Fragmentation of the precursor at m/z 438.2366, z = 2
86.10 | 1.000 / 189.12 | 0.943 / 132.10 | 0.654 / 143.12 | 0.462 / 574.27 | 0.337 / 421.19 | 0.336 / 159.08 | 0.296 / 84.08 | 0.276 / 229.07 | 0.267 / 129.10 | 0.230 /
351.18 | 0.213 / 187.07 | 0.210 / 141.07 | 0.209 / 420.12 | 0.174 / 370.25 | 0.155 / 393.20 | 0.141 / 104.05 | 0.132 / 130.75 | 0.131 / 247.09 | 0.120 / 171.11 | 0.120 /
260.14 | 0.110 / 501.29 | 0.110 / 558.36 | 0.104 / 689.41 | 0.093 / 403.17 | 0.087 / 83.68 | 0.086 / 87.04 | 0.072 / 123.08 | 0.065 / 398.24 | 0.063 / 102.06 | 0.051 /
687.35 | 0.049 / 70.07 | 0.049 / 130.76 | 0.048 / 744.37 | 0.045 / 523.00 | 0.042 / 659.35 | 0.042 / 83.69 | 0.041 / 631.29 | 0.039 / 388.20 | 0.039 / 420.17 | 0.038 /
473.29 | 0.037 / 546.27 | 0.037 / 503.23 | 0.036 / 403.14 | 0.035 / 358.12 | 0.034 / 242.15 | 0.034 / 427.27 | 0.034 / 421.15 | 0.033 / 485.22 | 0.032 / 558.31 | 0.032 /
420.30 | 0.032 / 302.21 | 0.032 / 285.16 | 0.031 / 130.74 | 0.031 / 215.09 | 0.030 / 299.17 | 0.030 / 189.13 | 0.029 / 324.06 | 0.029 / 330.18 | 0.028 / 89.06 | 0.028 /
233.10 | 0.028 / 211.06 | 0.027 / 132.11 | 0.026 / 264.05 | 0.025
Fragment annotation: 132.10: y1, 189.12: y2, 302.21: y3, 558.36: y6, 689.41: y7, 187.07: b2, 503.23: b5, 574.27: b6, 687.35: b7, 744.37: b8, 171.11: y2-H2O, 485.22: b5-H2O, 159.08: a2, 546.27: a6, 659.35: a7, 242.15: internal GAI, 260.14: internal MK, 299.17: internal GAIG, 370.25: internal KGAI, 388.20: internal MKGA, 84.08: immonium K-NH3, 86.10: immonium L/I, 102.06: immonium E, 104.05: immonium M
Assignment: GEMKGAIGL 0.99
PTMs: none | Elemental formula: C37H66N10O12S | Precursor mass error: +0.5 ppm | Explained intensity: 58% | Bond coverage: 6 of 8 | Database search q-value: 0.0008 | Protein: Src kinase-associated phosphoprotein 2 (SKAP2, O75563) | Observed mass: 874.459 Da

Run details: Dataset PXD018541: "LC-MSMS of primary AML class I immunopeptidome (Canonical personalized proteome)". The sample originates from Homo sapiens. Conditions of this sample: material: leukemic blasts; clinical group: acute myeloid leukemia; extract: MHC class I peptides. These peptides were analyzed without prior protease digestion. MS/MS acquired on Q Exactive HF.